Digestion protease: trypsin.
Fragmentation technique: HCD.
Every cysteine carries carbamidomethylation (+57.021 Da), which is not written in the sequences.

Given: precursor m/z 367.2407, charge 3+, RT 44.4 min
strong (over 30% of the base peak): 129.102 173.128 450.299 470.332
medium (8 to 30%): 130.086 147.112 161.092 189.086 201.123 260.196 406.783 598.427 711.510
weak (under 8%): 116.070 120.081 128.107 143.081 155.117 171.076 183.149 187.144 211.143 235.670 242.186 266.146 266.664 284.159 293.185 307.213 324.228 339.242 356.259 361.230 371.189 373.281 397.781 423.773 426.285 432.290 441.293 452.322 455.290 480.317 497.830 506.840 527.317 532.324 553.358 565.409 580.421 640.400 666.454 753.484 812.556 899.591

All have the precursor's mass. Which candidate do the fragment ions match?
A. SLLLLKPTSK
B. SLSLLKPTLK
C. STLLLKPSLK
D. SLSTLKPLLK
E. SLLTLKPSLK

SLSTLKPLLK, choice D. The matched b and y ions number 5 for A, 8 for B, 5 for C, 15 for D and 7 for E.

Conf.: 99%
Peak identities: {"129.102": "y1-H2O", "130.086": "y1-NH3", "147.112": "y1", "161.092": "int. ST-CO", "171.076": "int. ST-H2O", "173.128": "a2", "183.149": "int. PL-CO", "187.144": "y3++", "189.086": "int. ST", "201.123": "b2", "211.143": "int. PL", "235.670": "y4++", "242.186": "y2-H2O", "260.196": "y2", "324.228": "int. PLL", "356.259": "y6++", "371.189": "b4-H2O", "373.281": "y3", "397.781": "y7-H2O++", "406.783": "y7++", "441.293": "y8-H2O++", "450.299": "y8++", "452.322": "y4-H2O", "470.332": "y4", "506.840": "y9++", "598.427": "y5", "711.510": "y6", "812.556": "y7", "899.591": "y8"}